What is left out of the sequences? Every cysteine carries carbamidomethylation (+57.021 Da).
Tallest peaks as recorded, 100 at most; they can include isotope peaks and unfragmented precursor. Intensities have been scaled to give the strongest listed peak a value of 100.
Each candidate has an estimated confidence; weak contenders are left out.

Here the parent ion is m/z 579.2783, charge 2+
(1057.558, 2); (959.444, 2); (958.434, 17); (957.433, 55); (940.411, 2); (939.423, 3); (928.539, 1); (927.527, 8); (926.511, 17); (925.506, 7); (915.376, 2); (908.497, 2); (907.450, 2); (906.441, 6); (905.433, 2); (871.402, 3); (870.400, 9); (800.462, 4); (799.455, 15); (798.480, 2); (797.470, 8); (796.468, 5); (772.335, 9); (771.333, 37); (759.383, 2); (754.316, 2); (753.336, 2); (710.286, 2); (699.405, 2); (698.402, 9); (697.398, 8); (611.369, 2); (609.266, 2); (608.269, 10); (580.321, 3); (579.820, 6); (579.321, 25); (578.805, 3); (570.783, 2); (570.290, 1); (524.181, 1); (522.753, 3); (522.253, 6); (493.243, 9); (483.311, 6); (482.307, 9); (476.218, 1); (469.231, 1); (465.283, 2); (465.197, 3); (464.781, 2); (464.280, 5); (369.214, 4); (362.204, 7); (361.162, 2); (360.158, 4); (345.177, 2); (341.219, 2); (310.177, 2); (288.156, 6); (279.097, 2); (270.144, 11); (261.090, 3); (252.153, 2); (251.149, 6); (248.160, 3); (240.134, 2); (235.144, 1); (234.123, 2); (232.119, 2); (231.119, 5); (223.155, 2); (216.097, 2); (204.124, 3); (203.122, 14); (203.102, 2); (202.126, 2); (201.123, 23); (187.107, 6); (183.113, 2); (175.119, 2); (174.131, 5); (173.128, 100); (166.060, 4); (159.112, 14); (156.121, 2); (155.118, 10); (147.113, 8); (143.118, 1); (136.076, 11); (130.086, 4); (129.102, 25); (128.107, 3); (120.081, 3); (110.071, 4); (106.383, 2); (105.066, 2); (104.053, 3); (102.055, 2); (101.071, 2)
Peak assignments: 104.053 = M immonium, 129.102 = y1-H2O, 130.086 = y1-NH3, 136.076 = Y immonium, 147.113 = y1, 159.112 = internal SV-CO, 173.128 = a2, 174.131 = a2 isotope, 183.113 = b2-H2O, 187.107 = internal SV, 201.123 = b2, 202.126 = b2 isotope, 216.097 = internal NT, 248.160 = y2, 270.144 = b3-H2O, 279.097 = internal YD, 288.156 = b3, 345.177 = y3-NH3, 362.204 = y3, 369.214 = b4-H2O, 465.197 = internal SVYD, 476.218 = y4-NH3, 493.243 = y4, 524.181 = internal YDMN, 608.269 = y5, 771.333 = y6, 772.335 = y6 isotope, 870.400 = y7, 871.402 = y7 isotope, 939.423 = y8-H2O, 940.411 = y8-NH3, 957.433 = y8, 958.434 = y8 isotope, 959.444 = y8 2nd isotope
Proposed peptides:
1. SISVYDMNTK (very high)
Modified residues: none
Molecular formula: C49H80N12O18S
Monoisotopic mass: 1156.5434 Da
Explained intensity: 59%
Order not fixed by the main ion series: S1-I2
Probably co-isolated: VMEVSQPPIR, charge 2, m/z 578.32; its peaks: 175.119 = y1, 360.158 = b3, 482.307 = y4, 697.398 = y6, 796.468 = y7, 925.506 = y8

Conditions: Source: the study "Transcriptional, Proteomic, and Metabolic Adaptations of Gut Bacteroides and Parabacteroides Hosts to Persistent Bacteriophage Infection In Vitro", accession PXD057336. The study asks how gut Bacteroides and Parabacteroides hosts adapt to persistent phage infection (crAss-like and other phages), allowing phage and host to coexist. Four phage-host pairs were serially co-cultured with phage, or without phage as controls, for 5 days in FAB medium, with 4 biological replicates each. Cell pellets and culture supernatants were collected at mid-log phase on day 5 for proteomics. Enzyme used for proteolysis: trypsin. Acquisition details: instrument Orbitrap Exploris 480, fragmentation HCD.